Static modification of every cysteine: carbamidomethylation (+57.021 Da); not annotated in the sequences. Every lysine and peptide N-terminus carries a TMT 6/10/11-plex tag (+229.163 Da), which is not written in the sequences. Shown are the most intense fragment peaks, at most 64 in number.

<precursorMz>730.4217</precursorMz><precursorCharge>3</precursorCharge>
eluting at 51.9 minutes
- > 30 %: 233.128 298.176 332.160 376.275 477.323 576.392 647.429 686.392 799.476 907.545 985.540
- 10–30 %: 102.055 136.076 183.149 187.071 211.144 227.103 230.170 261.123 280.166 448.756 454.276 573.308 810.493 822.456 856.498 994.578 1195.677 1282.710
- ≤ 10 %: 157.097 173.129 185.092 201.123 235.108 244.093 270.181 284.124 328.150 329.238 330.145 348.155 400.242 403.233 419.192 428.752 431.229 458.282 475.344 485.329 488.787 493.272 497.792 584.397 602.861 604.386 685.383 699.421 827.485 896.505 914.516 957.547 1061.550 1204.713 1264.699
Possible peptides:
1. VEDLIGEPLSPYAVTK, 99%
Mods: only the fixed ones
Formula: C95[13C]8H167N19[15N]2O30
Calculated mass: 2188.2397 Da
Precursor error: +1.6 ppm
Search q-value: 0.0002
Species: Oceanidesulfovibrio marinus
Neutral mass: 2188.243 Da
Peak annotations:
| m/z | ion |
|---|---|
| 102.055 | Imm-E |
| 136.076 | Imm-Y |
| 157.097 | internal SP-CO |
| 173.129 | internal LS-CO |
| 183.149 | internal PL-CO |
| 185.092 | internal SP |
| 187.071 | internal GE |
| 201.123 | internal LS |
| 211.144 | internal PL |
| 227.103 | internal EP |
| 230.170 | whole tag |
| 233.128 | internal PY-CO |
| 235.108 | internal YA |
| 261.123 | internal PY |
| 280.166 | internal PLS-H2O |
| 284.124 | internal GEP |
| 298.176 | internal PLS |
| 329.238 | b1 |
| 330.145 | internal SPY-H2O |
| 332.160 | internal PYA |
| 348.155 | internal SPY |
| 376.275 | y1 |
| 419.192 | internal SPYA |
| 431.229 | internal PYAV |
| 454.276 | y6 2+ |
| 458.282 | b2 |
| 477.323 | y2 |
| 488.787 | y7-H2O 2+ |
| 497.792 | y7 2+ |
| 573.308 | b3 |
| 576.392 | y3 |
| 602.861 | y9 2+ |
| 647.429 | y4 |
| 686.392 | b4 |
| 799.476 | b5 |
| 810.493 | y5 |
| 856.498 | b6 |
| 907.545 | y6 |
| 957.547 | a7 |
| 985.540 | b7 |
| 994.578 | y7 |
| 1195.677 | b9 |
| 1204.713 | y9 |
| 1264.699 | b10-H2O |
| 1282.710 | b10 |

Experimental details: The sample was prepared from Oceanidesulfovibrio marinus. Conditions of this sample: run type: fraction series; strain: CS1; material: cells. Digest: trypsin. Fragment spectra were generated by HCD and measured on Q Exactive Plus.